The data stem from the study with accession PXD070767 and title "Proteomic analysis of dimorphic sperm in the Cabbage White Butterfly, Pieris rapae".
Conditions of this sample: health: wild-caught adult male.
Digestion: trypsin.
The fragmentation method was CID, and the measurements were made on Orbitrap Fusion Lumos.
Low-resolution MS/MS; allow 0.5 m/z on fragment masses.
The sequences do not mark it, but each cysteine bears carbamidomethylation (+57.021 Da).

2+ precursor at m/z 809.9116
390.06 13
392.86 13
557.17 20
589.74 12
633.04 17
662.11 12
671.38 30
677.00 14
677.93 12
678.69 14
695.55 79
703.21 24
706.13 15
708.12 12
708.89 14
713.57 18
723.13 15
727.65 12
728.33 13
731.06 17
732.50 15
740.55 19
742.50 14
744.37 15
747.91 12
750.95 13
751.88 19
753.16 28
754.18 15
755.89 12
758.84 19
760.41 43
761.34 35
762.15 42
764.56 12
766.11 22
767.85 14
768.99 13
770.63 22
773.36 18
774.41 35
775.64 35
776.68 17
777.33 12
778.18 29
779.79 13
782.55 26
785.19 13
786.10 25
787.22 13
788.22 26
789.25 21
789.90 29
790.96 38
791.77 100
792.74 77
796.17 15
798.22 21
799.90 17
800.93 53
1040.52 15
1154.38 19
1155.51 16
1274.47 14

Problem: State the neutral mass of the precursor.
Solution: The calculation (m/z − 1.00728) × 2 returns 1617.809 Da.

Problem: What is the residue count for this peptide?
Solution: The peptide is 14 residues long.

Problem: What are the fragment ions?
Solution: 557.17 (y5), 1040.52 (y9), 695.55 (y12^2), 753.16 (y13^2), 1274.47 (b11), 800.93 (p-18^2)

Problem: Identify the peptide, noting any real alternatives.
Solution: NDYSVNIQKPDGLR
Match confidence: 0.98

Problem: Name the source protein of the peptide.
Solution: Peptidase S1 domain-containing protein (PIBRA_LOCUS1450, A0A9P0X1R6, Pieris brassicae), residues 25 to 38; number of other genes with the same peptide: 1.

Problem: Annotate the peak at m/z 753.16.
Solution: The peak at m/z 753.16 is assigned to y13^2, which represents the last 13 residues (DYSVNIQKPDGLR), charge 2+.

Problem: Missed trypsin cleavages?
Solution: None were missed.

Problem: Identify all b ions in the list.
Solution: b11.